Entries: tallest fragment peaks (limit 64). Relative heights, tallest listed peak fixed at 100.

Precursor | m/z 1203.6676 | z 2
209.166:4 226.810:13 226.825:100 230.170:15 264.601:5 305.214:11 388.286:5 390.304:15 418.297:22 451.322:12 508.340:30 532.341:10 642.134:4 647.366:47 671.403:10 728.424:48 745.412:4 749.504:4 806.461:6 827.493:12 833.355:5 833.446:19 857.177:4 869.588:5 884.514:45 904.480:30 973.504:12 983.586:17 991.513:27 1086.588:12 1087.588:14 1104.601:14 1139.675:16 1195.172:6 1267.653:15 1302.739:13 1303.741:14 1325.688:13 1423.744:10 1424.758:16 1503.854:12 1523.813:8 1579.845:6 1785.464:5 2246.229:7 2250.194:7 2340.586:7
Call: [+304.2071]-INDWASIYGVVGVGYGK[+304.2071]
Match confidence: 95%
Other contenders: none close
Explained intensity: 68%; Measured neutral mass: 2405.321 Da; Residues the ladder does not order: G9-V10
Fragment ions: 728.42 -> y4, 647.37 -> b3, 884.51 -> y6, 508.34 -> y2, 904.48 -> b5, 991.51 -> b6, 418.30 -> b1, 833.45 -> b4, 983.59 -> y7, 1424.76 -> b10 isotope, 1139.68 -> y9, 1267.65 -> b8, 390.30 -> a1, 1087.59 -> b7-H2O isotope, 1104.60 -> b7, 1303.74 -> y10 isotope, 1302.74 -> y10, 973.50 -> b6-H2O, 827.49 -> y5, 1086.59 -> b7-H2O, 451.32 -> y1, 305.21 -> tag ion, 671.40 -> y3, 532.34 -> b2, 1423.74 -> b10, 1579.85 -> b12

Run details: Proteins were proteolysed with trypsin. Instrument used: Orbitrap Fusion Lumos.